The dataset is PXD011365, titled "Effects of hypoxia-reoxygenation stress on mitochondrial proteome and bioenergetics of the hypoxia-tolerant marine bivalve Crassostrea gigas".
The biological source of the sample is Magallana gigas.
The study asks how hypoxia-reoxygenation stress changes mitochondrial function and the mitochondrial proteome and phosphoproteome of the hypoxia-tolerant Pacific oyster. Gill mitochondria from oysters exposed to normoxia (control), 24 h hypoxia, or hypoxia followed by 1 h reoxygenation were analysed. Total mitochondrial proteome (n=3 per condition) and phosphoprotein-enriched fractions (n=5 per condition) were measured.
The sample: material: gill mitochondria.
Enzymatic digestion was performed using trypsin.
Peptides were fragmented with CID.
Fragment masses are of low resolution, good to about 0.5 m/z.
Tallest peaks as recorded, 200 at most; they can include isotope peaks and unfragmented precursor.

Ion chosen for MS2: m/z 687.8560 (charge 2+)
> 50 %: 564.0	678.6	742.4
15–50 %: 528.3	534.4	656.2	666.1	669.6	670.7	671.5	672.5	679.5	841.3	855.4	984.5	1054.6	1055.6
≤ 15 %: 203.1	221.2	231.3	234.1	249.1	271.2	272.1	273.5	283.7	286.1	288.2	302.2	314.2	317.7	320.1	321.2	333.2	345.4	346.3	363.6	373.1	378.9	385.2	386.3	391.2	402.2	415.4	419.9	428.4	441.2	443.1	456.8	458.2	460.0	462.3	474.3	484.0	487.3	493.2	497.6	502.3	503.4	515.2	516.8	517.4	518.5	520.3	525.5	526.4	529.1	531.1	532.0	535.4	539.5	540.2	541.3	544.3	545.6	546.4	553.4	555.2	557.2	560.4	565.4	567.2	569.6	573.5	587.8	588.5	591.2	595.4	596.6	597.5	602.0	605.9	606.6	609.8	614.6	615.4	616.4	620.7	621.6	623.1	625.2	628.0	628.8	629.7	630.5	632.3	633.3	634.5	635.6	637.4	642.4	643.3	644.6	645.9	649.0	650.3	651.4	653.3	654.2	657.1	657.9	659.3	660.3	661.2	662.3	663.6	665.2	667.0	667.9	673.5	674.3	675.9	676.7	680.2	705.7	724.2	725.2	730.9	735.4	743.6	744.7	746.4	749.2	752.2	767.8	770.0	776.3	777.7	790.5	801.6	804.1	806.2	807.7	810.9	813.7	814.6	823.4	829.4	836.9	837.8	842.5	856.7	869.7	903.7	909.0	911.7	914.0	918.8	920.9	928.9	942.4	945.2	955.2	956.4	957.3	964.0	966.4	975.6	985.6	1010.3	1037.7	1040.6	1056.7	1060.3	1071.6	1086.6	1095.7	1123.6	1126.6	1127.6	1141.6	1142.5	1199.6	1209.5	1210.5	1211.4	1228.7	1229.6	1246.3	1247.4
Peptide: TFAAEIAHNVSSK
Confidence: near certain
Other contenders: none
Monoisotopic mass: 1373.6939 Da; Bonds covered: 10 of 12; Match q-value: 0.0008; Observed mass: 1373.697 Da; Order not shown by the fragments: T1-F2, N9-V10
Labelled peaks:
ion	m/z
a2	221.2
b2	249.1
b3-H2O	302.2
b3	320.1
y3	321.2
b4	391.2
b5-H2O	502.3
b5-H2O isotope	503.4
b5	520.3
y5	534.4
y5 isotope	535.4
y11++	564.0
b6-H2O	615.4
b6-H2O isotope	616.4
b6	633.3
b6 isotope	634.5
y6	671.5
y6 isotope	672.5
precursor-H2O++	678.6
y7	742.4
y7 isotope	743.6
b8-H2O	823.4
y8	855.4
y9	984.5
y9 isotope	985.6
b10	1054.6
y10	1055.6
y10 isotope	1056.7
b11-H2O	1123.6
y11	1126.6
y11 isotope	1127.6
b11	1141.6
b11 isotope	1142.5
b12	1228.7
b12 isotope	1229.6